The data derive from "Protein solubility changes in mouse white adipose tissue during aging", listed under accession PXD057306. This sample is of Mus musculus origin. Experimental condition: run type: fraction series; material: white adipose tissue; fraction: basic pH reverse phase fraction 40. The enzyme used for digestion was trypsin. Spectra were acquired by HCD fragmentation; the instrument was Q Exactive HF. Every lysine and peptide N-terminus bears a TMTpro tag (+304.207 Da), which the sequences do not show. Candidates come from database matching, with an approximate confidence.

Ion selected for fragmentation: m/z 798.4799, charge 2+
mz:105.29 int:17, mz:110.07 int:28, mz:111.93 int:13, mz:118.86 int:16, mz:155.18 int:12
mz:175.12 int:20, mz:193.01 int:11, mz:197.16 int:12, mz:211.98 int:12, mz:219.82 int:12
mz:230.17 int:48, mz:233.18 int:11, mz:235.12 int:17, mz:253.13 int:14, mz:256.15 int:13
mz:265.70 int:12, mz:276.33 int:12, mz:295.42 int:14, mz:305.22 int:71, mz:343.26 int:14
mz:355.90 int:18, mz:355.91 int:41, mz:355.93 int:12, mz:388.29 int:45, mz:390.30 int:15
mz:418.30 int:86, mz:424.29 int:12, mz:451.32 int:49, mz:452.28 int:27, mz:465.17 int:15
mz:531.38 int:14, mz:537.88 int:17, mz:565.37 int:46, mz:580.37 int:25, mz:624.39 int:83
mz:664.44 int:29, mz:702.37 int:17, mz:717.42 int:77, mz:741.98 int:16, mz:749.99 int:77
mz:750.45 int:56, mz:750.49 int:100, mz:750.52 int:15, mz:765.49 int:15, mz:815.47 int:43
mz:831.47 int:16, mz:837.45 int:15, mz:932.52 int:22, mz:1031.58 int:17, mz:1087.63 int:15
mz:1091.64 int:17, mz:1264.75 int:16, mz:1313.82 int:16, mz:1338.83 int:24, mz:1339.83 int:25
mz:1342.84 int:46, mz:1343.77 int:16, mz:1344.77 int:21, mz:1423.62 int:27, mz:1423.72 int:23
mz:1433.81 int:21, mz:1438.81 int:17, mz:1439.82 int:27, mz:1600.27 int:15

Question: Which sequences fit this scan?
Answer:
1) LFVTNHEK (very strong)

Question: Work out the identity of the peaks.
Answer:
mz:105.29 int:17 n/a, mz:110.07 int:28 immonium H, mz:111.93 int:13 n/a, mz:118.86 int:16 n/a, mz:155.18 int:12 n/a
mz:175.12 int:20 n/a, mz:193.01 int:11 n/a, mz:197.16 int:12 n/a, mz:211.98 int:12 n/a, mz:219.82 int:12 n/a
mz:230.17 int:48 n/a, mz:233.18 int:11 n/a, mz:235.12 int:17 n/a, mz:253.13 int:14 n/a, mz:256.15 int:13 n/a
mz:265.70 int:12 n/a, mz:276.33 int:12 n/a, mz:295.42 int:14 n/a, mz:305.22 int:71 intact tag, mz:343.26 int:14 n/a
mz:355.90 int:18 n/a, mz:355.91 int:41 n/a, mz:355.93 int:12 n/a, mz:388.29 int:45 n/a, mz:390.30 int:15 a1
mz:418.30 int:86 b1, mz:424.29 int:12 n/a, mz:451.32 int:49 y1, mz:452.28 int:27 n/a, mz:465.17 int:15 n/a
mz:531.38 int:14 n/a, mz:537.88 int:17 n/a, mz:565.37 int:46 b2, mz:580.37 int:25 y2, mz:624.39 int:83 n/a
mz:664.44 int:29 b3, mz:702.37 int:17 n/a, mz:717.42 int:77 y3, mz:741.98 int:16 n/a, mz:749.99 int:77 n/a
mz:750.45 int:56 n/a, mz:750.49 int:100 n/a, mz:750.52 int:15 n/a, mz:765.49 int:15 b4, mz:815.47 int:43 n/a
mz:831.47 int:16 y4, mz:837.45 int:15 n/a, mz:932.52 int:22 y5, mz:1031.58 int:17 y6, mz:1087.63 int:15 n/a
mz:1091.64 int:17 n/a, mz:1264.75 int:16 n/a, mz:1313.82 int:16 n/a, mz:1338.83 int:24 n/a, mz:1339.83 int:25 n/a
mz:1342.84 int:46 n/a, mz:1343.77 int:16 n/a, mz:1344.77 int:21 n/a, mz:1423.62 int:27 n/a, mz:1423.72 int:23 n/a
mz:1433.81 int:21 n/a, mz:1438.81 int:17 n/a, mz:1439.82 int:27 n/a, mz:1600.27 int:15 n/a

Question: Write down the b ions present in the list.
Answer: b1, b2, b3 and b4.

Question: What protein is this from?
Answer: Mannose-binding protein A (Mbl1, P39039), residues 129 to 136.